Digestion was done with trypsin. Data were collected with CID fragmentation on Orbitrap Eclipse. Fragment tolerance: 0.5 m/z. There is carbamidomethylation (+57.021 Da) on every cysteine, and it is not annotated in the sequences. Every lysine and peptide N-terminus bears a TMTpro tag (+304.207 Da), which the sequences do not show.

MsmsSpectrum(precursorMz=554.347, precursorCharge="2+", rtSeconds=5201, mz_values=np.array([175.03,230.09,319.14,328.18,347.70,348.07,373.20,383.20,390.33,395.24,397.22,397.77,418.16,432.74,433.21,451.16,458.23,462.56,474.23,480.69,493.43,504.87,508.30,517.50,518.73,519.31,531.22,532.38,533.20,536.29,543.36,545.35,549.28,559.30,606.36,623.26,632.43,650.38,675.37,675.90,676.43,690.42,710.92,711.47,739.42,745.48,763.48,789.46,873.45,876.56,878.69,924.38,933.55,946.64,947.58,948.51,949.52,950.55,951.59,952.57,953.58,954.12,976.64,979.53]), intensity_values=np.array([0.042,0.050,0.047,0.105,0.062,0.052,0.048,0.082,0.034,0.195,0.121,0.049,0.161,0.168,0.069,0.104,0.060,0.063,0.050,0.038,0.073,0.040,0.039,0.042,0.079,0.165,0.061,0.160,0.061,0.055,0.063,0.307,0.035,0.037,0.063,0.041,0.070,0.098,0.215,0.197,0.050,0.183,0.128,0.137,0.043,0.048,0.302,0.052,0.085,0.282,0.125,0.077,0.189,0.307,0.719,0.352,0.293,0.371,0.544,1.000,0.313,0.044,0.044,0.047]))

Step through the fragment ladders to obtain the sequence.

With a charge of 2+, the precursor at m/z 554.347 amounts to 1106.679 Da as a neutral molecule.

y series, read from the C-terminus, beginning at water plus a proton (19.018):
y1 175.03: +156.01 = R
y(n) 458.23: +283.20 = a gap, perhaps P + W
y(n) 559.30: +101.07 = T
y(n) 690.42: +131.12 = M
From the last y ion to the intact peptide (MH+): 417.27 = L/I with the terminal +304.21

Reading the b ions from the N-terminus, with a proton (1.007) as the start:
b1 418.16: +417.15 = L/I with the terminal +304.21
b2 549.28: +131.12 = M
b3 650.38: +101.10 = T
b4 763.48: +113.10 = L/I
b5 876.56: +113.08 = L/I
b6 933.55: +56.99 = G
Remainder from the last b ion to MH+ minus water: 156.13 = R

The peptide LMTLLGR is the match, with a theoretical mass of 1106.681 Da. Telling L from I takes more than these masses.

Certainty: confident
Fragment assignments: y1 at 175.03; y3-NH3 at 328.18; a1 at 390.33; b1 at 418.16; y4 at 458.23; p-H2O^2 at 545.35; b2 at 549.28; y5 at 559.30; b3-H2O at 632.43; b3 at 650.38; y6 at 690.42; b4-H2O at 745.48; b4 at 763.48; b5 at 876.56; b6 at 933.55